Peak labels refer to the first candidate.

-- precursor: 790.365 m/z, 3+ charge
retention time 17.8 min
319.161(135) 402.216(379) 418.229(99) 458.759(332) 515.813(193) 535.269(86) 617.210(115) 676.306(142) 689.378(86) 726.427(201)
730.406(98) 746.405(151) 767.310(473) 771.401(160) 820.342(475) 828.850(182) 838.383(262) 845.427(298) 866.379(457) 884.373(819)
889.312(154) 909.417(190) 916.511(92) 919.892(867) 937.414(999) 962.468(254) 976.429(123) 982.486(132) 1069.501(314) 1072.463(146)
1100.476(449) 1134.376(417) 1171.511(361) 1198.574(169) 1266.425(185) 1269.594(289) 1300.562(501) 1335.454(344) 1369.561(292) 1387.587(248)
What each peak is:
* 319.161 = y3 +GDK
* 418.229 = y4 +V
* 730.406 = y7 +QAL
* 845.427 = y8 +D
* 982.486 = y9 +H
* 535.269 = y10^2 +S
* 1198.574 = y11 +E
* 1269.594 = y12 +A
* 767.310 = b6
* 866.379 = b7 +V
* 937.414 = b8 +A
* 1100.476 = b9 +Y
* 1171.511 = b10 +A
* 1300.562 = b11 +E
* 1387.587 = b12 +S
* 820.342 = b14^2 +HD
* 884.373 = b15^2 +Q
* 919.892 = b16^2 +A
* 976.429 = b17^2 +L
* 1369.561 = b12-H2O
* 838.383 = a7
* 909.417 = a8
First choice: RYAESC[Carbamidomethyl]VAYAESHDQALVGDK [firm, 99%]
Share of listed intensity explained: 67%; Cleavages seen: 13 of 20; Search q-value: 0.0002; From protein: 1,4-alpha-glucan branching enzyme (PPAR00522_LOCUS14959, A0A7S0YKA0); Position in protein: 637-657; Measured neutral mass: 2368.073 Da; Residues the ladder does not order: R1-C6, G19-K21

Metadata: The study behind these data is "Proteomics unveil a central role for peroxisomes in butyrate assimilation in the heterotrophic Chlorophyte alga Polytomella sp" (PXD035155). Sampled organism(s): Polytomella sp. SAG 198.80. Sample conditions: strain: SAG 198.80; material: cells; medium: HBP medium with butyrate (1 gC/L); time: exponential growth phase. The digest was prepared with trypsin. MS used: Q Exactive HF.